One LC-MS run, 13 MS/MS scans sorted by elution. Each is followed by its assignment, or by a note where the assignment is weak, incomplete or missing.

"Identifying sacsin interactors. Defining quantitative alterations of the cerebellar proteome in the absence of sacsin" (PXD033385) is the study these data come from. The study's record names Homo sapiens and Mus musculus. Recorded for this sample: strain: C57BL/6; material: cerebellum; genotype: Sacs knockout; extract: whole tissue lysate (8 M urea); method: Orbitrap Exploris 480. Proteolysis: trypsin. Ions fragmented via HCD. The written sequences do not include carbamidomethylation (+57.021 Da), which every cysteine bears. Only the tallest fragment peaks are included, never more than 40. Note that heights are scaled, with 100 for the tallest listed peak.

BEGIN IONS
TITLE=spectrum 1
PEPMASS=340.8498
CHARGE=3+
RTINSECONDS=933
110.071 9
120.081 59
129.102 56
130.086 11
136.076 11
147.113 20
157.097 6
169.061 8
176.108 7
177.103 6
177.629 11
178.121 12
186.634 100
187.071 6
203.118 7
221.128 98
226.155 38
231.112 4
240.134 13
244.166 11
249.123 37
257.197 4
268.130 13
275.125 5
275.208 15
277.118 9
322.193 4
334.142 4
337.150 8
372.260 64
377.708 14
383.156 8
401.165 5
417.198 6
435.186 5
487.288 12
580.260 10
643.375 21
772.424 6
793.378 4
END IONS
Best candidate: TFEGVDPKK
Conf.: 99%
What each peak is:
| m/z | ion |
|---|---|
| 120.08 | imm(F) |
| 129.10 | y1-H2O |
| 130.09 | y1-NH3 |
| 147.11 | y1 |
| 157.10 | GV internal |
| 169.06 | EG-H2O internal |
| 178.12 | y3-NH3 2+ |
| 186.63 | y3 2+ |
| 187.07 | EG internal |
| 221.13 | a2 |
| 226.16 | PK internal |
| 231.11 | b2-H2O |
| 249.12 | b2 |
| 257.20 | y2-H2O |
| 275.21 | y2 |
| 277.12 | FE internal |
| 322.19 | y6 2+ |
| 334.14 | FEG internal |
| 372.26 | y3 |
| 377.71 | y7-H2O 2+ |
| 401.17 | EGVD internal |
| 435.19 | b4 |
| 487.29 | y4 |
| 643.38 | y6 |
| 772.42 | y7 |

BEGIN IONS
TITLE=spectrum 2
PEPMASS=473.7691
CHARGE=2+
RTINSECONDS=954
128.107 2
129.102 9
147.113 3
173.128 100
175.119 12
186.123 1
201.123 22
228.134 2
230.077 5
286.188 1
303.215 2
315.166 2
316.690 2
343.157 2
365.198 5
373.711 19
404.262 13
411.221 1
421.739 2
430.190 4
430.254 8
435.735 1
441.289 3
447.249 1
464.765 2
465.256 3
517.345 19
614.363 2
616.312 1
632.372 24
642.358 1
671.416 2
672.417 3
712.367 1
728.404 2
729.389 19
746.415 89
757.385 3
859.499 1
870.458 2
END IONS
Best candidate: SLNDITKR
Conf.: 99%
What each peak is:
| m/z | ion |
|---|---|
| 173.13 | a2 |
| 175.12 | y1 |
| 201.12 | b2 |
| 228.13 | LN internal |
| 230.08 | ND internal |
| 286.19 | y2-NH3 |
| 303.22 | y2 |
| 315.17 | b3 |
| 316.69 | y5 2+ |
| 365.20 | y6-NH3 2+ |
| 373.71 | y6 2+ |
| 404.26 | y3 |
| 421.74 | y7-NH3 2+ |
| 430.19 | b4 |
| 430.25 | y7 2+ |
| 464.77 | prec-H2O 2+ |
| 465.26 | prec-NH3 2+ |
| 517.35 | y4 |
| 614.36 | y5-H2O |
| 632.37 | y5 |
| 728.40 | y6-H2O |
| 729.39 | y6-NH3 |
| 746.42 | y6 |
| 859.50 | y7 |

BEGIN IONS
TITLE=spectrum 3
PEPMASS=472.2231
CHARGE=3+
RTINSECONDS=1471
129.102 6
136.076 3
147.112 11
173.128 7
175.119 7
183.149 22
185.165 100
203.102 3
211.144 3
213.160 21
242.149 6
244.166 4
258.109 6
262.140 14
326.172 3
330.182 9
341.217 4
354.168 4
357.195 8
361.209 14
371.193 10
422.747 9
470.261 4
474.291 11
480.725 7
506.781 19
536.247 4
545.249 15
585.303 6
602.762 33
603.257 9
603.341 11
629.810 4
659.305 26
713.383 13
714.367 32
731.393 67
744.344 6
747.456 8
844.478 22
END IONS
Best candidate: unknown
A peptide near this m/z would explain some peaks: VIQEIVDK, charge 2, m/z 472.27; its peaks: y1 147.11, b2 213.16, y2 262.14, b3 341.22, y3 361.21, b4 470.26, y4 474.29, y6 731.39, y7 844.48

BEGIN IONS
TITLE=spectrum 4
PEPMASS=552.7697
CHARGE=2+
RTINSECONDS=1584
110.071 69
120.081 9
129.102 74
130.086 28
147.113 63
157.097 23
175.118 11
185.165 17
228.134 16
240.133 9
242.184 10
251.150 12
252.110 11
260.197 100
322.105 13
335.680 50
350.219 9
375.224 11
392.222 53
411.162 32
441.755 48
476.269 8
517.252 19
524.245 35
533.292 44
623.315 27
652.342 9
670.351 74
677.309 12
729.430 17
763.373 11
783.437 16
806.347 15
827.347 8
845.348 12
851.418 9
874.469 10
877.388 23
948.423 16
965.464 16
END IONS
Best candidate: DVGYHGSEIK
Conf.: 90%
What each peak is:
| m/z | ion |
|---|---|
| 110.07 | imm(H) |
| 129.10 | y1-H2O |
| 130.09 | y1-NH3 |
| 147.11 | y1 |
| 157.10 | VG internal |
| 242.18 | y2-H2O |
| 260.20 | y2 |
| 335.68 | y6 2+ |
| 411.16 | HGSE internal |
| 476.27 | y4 |
| 533.29 | y5 |
| 652.34 | y6-H2O |
| 670.35 | y6 |
| 845.35 | b8 |

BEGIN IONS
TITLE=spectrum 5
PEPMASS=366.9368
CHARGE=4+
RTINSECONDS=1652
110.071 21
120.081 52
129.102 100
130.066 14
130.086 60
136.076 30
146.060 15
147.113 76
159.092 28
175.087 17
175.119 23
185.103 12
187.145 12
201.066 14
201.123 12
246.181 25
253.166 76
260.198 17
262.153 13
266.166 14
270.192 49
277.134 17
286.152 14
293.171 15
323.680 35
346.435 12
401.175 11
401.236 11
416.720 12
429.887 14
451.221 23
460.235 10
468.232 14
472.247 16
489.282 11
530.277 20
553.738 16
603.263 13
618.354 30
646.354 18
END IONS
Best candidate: LRM(ox)ESWDREVK
Conf.: 98%
What each peak is:
| m/z | ion |
|---|---|
| 129.10 | y1-H2O |
| 130.09 | y1-NH3 |
| 147.11 | y1 |
| 159.09 | imm(W) |
| 246.18 | y2 |
| 253.17 | b2-NH3 |
| 266.17 | y4 2+ |
| 270.19 | b2 |
| 286.15 | RE internal |
| 323.68 | y5 2+ |
| 401.18 | DRE internal |
| 416.72 | y6 2+ |
| 451.22 | y10 3+ |
| 460.24 | y7 2+ |
| 646.35 | y5 |

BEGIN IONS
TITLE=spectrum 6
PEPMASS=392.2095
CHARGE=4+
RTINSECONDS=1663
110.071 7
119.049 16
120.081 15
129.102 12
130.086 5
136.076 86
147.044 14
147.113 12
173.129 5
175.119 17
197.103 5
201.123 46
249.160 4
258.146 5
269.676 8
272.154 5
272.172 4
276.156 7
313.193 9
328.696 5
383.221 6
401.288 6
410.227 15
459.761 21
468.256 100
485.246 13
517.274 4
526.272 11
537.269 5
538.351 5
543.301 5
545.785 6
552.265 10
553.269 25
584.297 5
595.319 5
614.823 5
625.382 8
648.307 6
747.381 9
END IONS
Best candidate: YGRVGDVYIPRDR
Conf.: 99%
What each peak is:
| m/z | ion |
|---|---|
| 136.08 | imm(Y) |
| 175.12 | y1 |
| 272.15 | y4 2+ |
| 328.70 | y5 2+ |
| 410.23 | y6 2+ |
| 459.76 | y7 2+ |
| 468.26 | y12 3+ |
| 517.27 | y8 2+ |
| 526.27 | y4-NH3 |
| 537.27 | y9-NH3 2+ |
| 543.30 | y4 |
| 545.79 | y9 2+ |
| 595.32 | y10 2+ |
| 648.31 | b6 |
| 747.38 | b7 |

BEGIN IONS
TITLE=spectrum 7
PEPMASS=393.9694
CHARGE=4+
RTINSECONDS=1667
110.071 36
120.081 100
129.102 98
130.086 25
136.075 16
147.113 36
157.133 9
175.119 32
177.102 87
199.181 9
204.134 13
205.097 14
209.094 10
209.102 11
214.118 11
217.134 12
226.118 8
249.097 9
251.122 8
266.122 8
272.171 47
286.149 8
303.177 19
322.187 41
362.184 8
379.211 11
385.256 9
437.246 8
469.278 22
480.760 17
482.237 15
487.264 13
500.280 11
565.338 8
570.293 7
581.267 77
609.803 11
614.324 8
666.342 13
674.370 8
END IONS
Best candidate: LKLEESLREQAEK
Conf.: 90%
What each peak is:
| m/z | ion |
|---|---|
| 129.10 | y1-H2O |
| 130.09 | y1-NH3 |
| 147.11 | y1 |
| 437.25 | y7 2+ |
| 480.76 | y8 2+ |
| 487.26 | y12 3+ |
| 609.80 | y10 2+ |
| 666.34 | y11 2+ |

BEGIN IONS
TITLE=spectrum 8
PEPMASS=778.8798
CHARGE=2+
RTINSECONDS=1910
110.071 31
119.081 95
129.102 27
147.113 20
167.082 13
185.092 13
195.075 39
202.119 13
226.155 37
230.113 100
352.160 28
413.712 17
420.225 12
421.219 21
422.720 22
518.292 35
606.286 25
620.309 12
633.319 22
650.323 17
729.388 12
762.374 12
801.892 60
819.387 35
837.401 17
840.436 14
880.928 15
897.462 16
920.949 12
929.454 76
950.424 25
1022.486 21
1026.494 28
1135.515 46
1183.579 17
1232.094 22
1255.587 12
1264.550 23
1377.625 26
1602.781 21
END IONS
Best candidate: unassigned

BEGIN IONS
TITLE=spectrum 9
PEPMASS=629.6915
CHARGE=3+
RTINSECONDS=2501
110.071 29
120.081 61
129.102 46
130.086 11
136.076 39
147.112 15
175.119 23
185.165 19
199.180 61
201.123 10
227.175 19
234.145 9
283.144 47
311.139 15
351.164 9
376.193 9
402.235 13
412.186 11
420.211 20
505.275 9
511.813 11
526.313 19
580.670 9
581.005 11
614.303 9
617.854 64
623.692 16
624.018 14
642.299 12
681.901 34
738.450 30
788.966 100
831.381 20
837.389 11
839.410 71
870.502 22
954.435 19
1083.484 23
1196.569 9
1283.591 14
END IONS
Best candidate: FYTLKPDRNIHLTLR
Conf.: 98%
What each peak is:
| m/z | ion |
|---|---|
| 110.07 | imm(H) |
| 120.08 | imm(F) |
| 136.08 | imm(Y) |
| 175.12 | y1 |
| 283.14 | a2 |
| 311.14 | b2 |
| 412.19 | b3 |
| 511.81 | y8 2+ |
| 526.31 | y13 3+ |
| 580.67 | y14 3+ |
| 581.01 | y14 3+ M+1 |
| 617.85 | y10 2+ |
| 623.69 | prec-H2O 3+ |
| 624.02 | prec-NH3 3+ |
| 681.90 | y11 2+ |
| 738.45 | y12 2+ |
| 788.97 | y13 2+ |
| 870.50 | y14 2+ |

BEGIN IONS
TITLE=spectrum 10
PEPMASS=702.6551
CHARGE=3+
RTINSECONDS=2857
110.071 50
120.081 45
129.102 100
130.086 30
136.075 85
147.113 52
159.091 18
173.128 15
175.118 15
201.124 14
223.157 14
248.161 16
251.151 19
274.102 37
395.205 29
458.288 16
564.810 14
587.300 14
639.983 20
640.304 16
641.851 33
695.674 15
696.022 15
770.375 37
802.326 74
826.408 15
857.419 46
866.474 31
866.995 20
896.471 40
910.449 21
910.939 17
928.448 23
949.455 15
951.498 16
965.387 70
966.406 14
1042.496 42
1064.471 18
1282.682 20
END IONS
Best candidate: RGEENTDYVNASFIDGYR
Conf.: 90%
What each peak is:
| m/z | ion |
|---|---|
| 120.08 | imm(F) |
| 136.08 | imm(Y) |
| 175.12 | y1 |
| 395.21 | y3 |
| 770.38 | y6 |
| 802.33 | b7 |
| 857.42 | y7 |
| 910.45 | y8-H2O |
| 928.45 | y8 |
| 965.39 | b8 |
| 966.41 | b17 2+ |
| 1042.50 | y9 |
| 1064.47 | b9 |

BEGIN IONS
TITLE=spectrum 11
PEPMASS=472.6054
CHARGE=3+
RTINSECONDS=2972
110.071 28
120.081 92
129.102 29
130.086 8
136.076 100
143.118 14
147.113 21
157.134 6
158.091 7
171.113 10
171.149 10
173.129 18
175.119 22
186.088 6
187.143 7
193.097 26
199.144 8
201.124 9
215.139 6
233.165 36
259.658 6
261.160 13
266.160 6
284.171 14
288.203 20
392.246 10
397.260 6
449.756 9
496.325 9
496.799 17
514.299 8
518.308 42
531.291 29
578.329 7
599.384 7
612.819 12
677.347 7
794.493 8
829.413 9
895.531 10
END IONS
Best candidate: FLYPTNALVIHK
Conf.: 99%
What each peak is:
| m/z | ion |
|---|---|
| 110.07 | imm(H) |
| 120.08 | imm(F) |
| 129.10 | y1-H2O |
| 130.09 | y1-NH3 |
| 136.08 | imm(Y) |
| 147.11 | y1 |
| 158.09 | NA-CO internal |
| 186.09 | NA internal |
| 233.17 | a2 |
| 261.16 | b2 |
| 266.16 | y2-H2O |
| 284.17 | y2 |
| 397.26 | y3 |
| 496.33 | y4 |
| 496.80 | y9 2+ |
| 578.33 | y10 2+ |
| 794.49 | y7 |
| 895.53 | y8 |

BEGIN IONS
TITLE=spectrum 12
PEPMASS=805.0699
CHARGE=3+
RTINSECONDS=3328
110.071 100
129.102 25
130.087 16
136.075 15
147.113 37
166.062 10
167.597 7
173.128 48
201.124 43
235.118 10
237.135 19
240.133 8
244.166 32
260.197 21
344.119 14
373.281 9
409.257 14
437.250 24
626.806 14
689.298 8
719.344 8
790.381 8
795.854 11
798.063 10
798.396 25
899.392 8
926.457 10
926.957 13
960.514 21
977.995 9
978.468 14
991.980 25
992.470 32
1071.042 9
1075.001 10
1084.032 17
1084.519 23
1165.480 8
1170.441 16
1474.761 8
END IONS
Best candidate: no reliable match

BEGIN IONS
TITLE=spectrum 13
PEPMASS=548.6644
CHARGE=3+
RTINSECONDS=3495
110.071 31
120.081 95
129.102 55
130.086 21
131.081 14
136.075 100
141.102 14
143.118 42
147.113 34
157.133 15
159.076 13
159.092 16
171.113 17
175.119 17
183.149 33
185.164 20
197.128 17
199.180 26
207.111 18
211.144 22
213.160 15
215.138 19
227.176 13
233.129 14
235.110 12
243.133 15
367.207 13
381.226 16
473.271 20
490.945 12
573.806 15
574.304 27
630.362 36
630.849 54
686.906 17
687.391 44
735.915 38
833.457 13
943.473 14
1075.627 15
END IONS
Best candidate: SALLALYTARPGGILK
Conf.: 90%
What each peak is:
| m/z | ion |
|---|---|
| 129.10 | y1-H2O |
| 130.09 | y1-NH3 |
| 131.08 | a2 |
| 136.08 | imm(Y) |
| 147.11 | y1 |
| 159.08 | b2 |
| 686.91 | y13 2+ |
| 1075.63 | y10 |